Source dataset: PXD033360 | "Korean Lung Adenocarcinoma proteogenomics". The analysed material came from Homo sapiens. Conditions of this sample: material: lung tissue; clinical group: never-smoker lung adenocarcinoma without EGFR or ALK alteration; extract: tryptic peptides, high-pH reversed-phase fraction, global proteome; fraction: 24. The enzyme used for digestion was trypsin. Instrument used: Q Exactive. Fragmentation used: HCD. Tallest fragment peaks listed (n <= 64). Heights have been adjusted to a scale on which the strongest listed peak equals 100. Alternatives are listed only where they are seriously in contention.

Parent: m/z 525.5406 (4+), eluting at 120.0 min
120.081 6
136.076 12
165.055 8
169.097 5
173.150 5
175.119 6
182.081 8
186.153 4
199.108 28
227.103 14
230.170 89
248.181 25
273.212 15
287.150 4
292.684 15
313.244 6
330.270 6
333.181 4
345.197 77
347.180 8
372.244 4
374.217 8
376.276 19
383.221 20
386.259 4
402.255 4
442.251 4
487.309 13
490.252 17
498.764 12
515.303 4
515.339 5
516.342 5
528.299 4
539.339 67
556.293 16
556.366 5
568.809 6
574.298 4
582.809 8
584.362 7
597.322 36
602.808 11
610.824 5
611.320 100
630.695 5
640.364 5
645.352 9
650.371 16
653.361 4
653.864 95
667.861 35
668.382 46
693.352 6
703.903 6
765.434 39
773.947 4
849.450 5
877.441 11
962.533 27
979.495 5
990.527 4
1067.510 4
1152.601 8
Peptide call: (+229.16)-DPNHFRPAGLPEK(+229.16)Y
Match confidence: secure
Mass error: -1.6 ppm; Bond coverage: 11 of 13; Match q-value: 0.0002; Neutral mass: 2098.133 Da
Identified fragments: 182.081 y1 +Y; 539.339 y2 +K(+229.16); 668.382 y3 +E; 765.434 y4 +P; 383.221 y4++; 703.903 y10++; 345.197 b1 +(+229.16)-D; 442.251 b2 +P; 556.293 b3 +N; 693.352 b4 +H; 347.180 b4++; 498.764 b6++ +FR; 582.809 b8++ +PA; 611.320 b9++ +G; 667.861 b10++ +L; 650.371 y3-H2O; 374.217 y4-H2O++; 979.495 b6-NH3; 490.252 b6-NH3++; 574.298 b8-NH3++; 602.808 b9-NH3++; 528.299 a3; 169.097 internal-PA; 199.108 internal-PE-CO; 227.103 internal-PE; 487.309 internal-EK(+229.16); 584.362 internal-PEK(+229.16); 120.081 immonium F; 136.076 immonium Y; 230.170 intact tag